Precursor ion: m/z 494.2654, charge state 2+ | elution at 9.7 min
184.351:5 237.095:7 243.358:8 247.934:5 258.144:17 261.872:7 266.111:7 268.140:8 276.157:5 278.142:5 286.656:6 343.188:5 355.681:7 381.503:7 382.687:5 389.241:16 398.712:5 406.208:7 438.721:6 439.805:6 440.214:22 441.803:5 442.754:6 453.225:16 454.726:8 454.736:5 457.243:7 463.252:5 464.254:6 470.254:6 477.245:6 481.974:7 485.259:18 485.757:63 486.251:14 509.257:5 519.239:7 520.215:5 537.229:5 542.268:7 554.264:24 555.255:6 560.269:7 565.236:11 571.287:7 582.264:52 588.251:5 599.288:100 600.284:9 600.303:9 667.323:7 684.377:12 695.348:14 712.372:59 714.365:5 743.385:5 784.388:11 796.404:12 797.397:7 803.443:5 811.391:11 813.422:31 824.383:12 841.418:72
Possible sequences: unknown

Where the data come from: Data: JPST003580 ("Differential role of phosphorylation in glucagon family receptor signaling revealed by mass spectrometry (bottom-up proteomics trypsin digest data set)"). The analysed material came from Homo sapiens. Conditions of this sample: strain: FreeStyle 293-F; material: cells; treatment: vehicle (DMSO); time: 10 min. The protease used was trypsin.